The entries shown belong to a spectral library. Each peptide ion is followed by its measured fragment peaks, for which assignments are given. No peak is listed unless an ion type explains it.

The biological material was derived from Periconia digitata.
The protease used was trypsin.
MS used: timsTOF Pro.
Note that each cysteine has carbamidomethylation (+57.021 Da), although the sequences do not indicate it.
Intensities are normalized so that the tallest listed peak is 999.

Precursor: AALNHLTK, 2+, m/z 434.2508
248.161 39 y(2)
363.219 101 y(6)²⁺
398.732 270 y(7)²⁺
466.238 38 internal NHLT
478.272 109 internal LNHL
498.300 135 y(4)
507.262 186 b(5)
595.314 152 y(5)-NH3
612.341 999 y(5)
620.345 99 b(6)
708.400 307 y(6)-NH3
725.425 894 y(6)
796.457 340 y(7)
Posterior probability: 99%

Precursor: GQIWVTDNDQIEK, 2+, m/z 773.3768
276.151 28 y(2)
299.168 92 b(3)
300.167 20 internal IW
485.244 302 b(4)
517.293 44 y(4)
556.315 64 a(5)
566.305 47 b(5)-H2O
567.292 82 b(5)-NH3
584.313 233 b(5)
615.293 44 y(5)-NH3
624.295 228 y(10)²⁺
746.359 157 y(6)
764.372 62 parent-H2O²⁺
861.385 280 y(7)
944.424 24 y(8)-H2O
962.435 999 y(8)
1061.505 830 y(9)
1157.509 25 b(10)
1230.550 25 y(10)-NH3
1247.583 576 y(10)
1360.663 321 y(11)
1545.736 595 parent
Posterior probability: 99%

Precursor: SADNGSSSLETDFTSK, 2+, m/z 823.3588
335.188 11 y(3)
388.145 13 b(4)
428.136 23 b(5)-NH3
445.165 24 b(5)
482.256 26 y(4)
532.193 31 b(6)
597.284 41 y(5)
619.225 16 b(7)
686.808 13 y(13)²⁺
688.247 25 b(8)-H2O
698.330 61 y(6)
706.260 17 b(8)
801.334 18 b(9)-H2O
819.352 18 b(9)
827.373 98 y(7)
931.363 19 b(10)-NH3
940.457 60 y(8)
948.387 17 b(10)
1027.487 93 y(9)
1114.519 105 y(10)
1164.463 11 b(12)
1201.557 40 y(11)
1258.572 59 y(12)
1372.605 11 y(13)
1470.624 23 y(14)-NH3
1487.634 94 y(14)
1645.706 999 parent
Posterior probability: 99%